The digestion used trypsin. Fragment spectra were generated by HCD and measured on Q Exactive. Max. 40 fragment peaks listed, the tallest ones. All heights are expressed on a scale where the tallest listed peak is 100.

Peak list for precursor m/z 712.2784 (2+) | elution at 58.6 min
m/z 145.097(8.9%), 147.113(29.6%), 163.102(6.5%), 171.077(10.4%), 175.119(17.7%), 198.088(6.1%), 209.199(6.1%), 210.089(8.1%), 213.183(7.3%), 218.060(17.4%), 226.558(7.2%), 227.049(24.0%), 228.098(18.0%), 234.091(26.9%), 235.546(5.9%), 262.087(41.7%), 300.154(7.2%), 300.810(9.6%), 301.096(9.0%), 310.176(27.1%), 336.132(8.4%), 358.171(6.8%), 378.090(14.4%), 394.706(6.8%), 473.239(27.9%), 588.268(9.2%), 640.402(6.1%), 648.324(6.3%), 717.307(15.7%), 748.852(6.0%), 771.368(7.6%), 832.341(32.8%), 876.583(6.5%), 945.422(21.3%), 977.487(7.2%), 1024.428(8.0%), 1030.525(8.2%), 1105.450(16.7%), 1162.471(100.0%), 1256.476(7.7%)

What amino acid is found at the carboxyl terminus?
Lysine [K].

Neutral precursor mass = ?
The neutral mass is 1422.542 Da, from (m/z − 1.00728) × 2.

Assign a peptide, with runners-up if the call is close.
  TC[Carbamidomethyl]GC[Carbamidomethyl]LDEDYYK, 0.99

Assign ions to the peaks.
147.113 is y1; 218.060 is internal C[Carbamidomethyl]G; 234.091 is a2; 262.087 is b2; 301.096 is b3-18; 310.176 is y2; 378.090 is internal C[Carbamidomethyl]GC[Carbamidomethyl]; 473.239 is y3; 588.268 is y4; 717.307 is y5; 832.341 is y6; 945.422 is y7; 1105.450 is y8; 1162.471 is y9

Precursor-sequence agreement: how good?
The calculated value is m/z 712.2789, and the resulting error is -0.6 ppm.

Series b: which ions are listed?
b2.

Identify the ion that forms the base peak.
The ion y9 gives the peak at m/z 1162.471; it corresponds to the last 9 residues (GCLDEDYYK), charge 1+.